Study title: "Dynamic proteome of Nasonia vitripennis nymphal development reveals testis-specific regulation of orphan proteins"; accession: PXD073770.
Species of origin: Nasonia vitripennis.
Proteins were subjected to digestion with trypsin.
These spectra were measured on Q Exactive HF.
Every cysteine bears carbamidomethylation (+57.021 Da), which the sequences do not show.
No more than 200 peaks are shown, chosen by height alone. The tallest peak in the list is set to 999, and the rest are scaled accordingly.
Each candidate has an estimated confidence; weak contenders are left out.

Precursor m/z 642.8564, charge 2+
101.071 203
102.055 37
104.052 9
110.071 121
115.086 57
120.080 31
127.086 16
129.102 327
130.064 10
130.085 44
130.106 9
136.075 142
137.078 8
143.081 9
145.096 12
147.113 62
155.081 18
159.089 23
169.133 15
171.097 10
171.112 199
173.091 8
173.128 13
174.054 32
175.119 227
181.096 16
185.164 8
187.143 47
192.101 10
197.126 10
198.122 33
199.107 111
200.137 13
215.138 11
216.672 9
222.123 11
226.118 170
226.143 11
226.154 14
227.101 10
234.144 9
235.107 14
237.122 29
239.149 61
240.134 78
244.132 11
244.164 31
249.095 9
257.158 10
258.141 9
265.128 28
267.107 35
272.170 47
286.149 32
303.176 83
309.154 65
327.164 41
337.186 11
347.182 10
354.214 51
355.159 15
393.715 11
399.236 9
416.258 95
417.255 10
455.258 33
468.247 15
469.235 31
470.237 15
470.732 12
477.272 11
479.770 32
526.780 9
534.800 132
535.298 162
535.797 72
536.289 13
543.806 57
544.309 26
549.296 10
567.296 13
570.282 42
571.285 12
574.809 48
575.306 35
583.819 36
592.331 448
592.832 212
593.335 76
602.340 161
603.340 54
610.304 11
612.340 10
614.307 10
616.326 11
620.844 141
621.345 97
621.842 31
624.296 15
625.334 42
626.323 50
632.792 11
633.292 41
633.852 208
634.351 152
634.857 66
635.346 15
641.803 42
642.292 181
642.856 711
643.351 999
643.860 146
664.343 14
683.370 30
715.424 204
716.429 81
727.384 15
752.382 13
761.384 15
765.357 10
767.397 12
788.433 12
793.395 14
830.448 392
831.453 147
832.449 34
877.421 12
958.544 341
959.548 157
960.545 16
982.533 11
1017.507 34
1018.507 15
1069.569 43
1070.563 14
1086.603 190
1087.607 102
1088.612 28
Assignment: TPQKDLWIQR [secure]
Modified residues: none | Chemical formula: C58H93N17O16 | Share of listed intensity explained: 60% | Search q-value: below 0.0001 | Protein: Ribosomal protein L19 (100122206, A0A7M7QWL6) | Position in protein: 89-98 | Protein's organism: Nasonia vitripennis | Stretches of unproven order: none
Ion assignments: [(101.071, "immonium Q"), (159.089, "immonium W"), (171.112, "a2"), (175.119, "y1"), (181.096, "b2-H2O"), (198.122, "internal-PQ-CO"), (199.107, "b2"), (226.118, "internal-PQ"), (257.158, "internal-QK"), (286.149, "y2-NH3"), (303.176, "y2"), (309.154, "b3-H2O"), (327.164, "b3"), (354.214, "internal-PQK"), (399.236, "y3-NH3"), (416.258, "y3"), (455.258, "b4"), (534.800, "y8-H2O++"), (535.298, "y8-H2O++ isotope"), (535.797, "y8-H2O++ 2nd isotope"), (543.806, "y8++"), (544.309, "y8++ isotope"), (570.282, "b5"), (571.285, "b5 isotope"), (583.819, "y9-NH3++"), (592.331, "y9++"), (592.832, "y9++ isotope"), (593.335, "y9++ 2nd isotope"), (602.340, "y4"), (603.340, "y4 isotope"), (633.852, "parent-H2O++"), (634.351, "parent-H2O++ isotope"), (634.857, "parent-H2O++ 2nd isotope"), (642.856, "parent++"), (683.370, "b6"), (715.424, "y5"), (716.429, "y5 isotope"), (830.448, "y6"), (831.453, "y6 isotope"), (832.449, "y6 2nd isotope"), (958.544, "y7"), (959.548, "y7 isotope"), (960.545, "y7 2nd isotope"), (982.533, "b8"), (1069.569, "y8-NH3"), (1070.563, "y8-NH3 isotope"), (1086.603, "y8"), (1087.607, "y8 isotope"), (1088.612, "y8 2nd isotope")]